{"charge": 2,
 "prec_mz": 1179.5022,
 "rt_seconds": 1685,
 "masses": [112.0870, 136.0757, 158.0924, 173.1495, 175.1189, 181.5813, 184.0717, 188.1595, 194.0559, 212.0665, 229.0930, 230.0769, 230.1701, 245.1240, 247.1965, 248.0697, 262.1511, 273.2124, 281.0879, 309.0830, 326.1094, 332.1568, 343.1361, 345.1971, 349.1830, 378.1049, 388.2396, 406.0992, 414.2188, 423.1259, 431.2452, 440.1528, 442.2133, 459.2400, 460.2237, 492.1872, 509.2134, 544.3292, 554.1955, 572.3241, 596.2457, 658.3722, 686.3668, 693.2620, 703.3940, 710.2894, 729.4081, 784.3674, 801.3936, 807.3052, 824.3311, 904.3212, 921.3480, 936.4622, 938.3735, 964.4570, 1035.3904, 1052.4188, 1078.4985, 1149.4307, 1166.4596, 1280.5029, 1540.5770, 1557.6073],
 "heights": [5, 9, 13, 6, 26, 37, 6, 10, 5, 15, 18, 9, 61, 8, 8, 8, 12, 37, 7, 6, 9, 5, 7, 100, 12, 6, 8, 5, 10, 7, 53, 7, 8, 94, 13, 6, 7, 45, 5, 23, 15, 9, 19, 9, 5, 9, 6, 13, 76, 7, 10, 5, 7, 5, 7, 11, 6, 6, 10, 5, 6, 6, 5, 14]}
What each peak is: y1 at 175.1189, y2 at 262.1511, y3 at 349.1830, y4 at 509.2134, y5 at 596.2457, y6 at 710.2894, y7 at 824.3311, y8 at 938.3735, y9 at 1052.4188, y10 at 1166.4596, y11 at 1280.5029, y13 at 1557.6073, b1 at 345.1971, b2 at 459.2400, b3 at 572.3241, b4 at 686.3668, b5 at 801.3936, b6 at 964.4570, b7 at 1078.4985, y1-NH3 at 158.0924, y2-NH3 at 245.1240, y3-NH3 at 332.1568, y4-NH3 at 492.1872, y6-NH3 at 693.2620, y7-NH3 at 807.3052, y8-NH3 at 921.3480, y9-NH3 at 1035.3904, y10-NH3 at 1149.4307, y13-NH3 at 1540.5770, b2-NH3 at 442.2133, b5-NH3 at 784.3674, a2 at 431.2452, a3 at 544.3292, a4 at 658.3722, a6 at 936.4622, internal-NN at 229.0930, internal-ND at 230.0769, internal-SC(cam) at 248.0697, internal-NNN at 343.1361, immonium R-NH3 at 112.0870, immonium Y at 136.0757, intact tag at 230.1701
Candidate peptides:
* (tmt)-DNINDYNNNNNNNSC(cam)SSR - 99%
Share of listed intensity explained: 78% | Bond coverage: 17 of 17 | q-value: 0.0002 | Protein match: Intron-binding protein aquarius, putative (PF3D7_1352700, Q8IDH3) | Protein positions: 845-862 | Precursor neutral mass: 2356.990 Da

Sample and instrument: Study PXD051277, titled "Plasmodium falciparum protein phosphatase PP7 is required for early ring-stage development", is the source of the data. Sample organism: Plasmodium falciparum 3D7. Experimental condition: strain: 3D7 DiCre PP7-HA:loxP; material: schizonts (saponin-lysed parasite pellet); medium: RPMI 1640 with Albumax II in human erythrocytes; extract: SMOAC phosphopeptide enrichment, basic reversed-phase fractionation; tmt channels: vehicle (DMSO) vs rapamycin-induced PP7 disruption, 5 each; fraction: fraction 4. Protease: trypsin. MS2 spectra: HCD, acquired on Orbitrap Eclipse.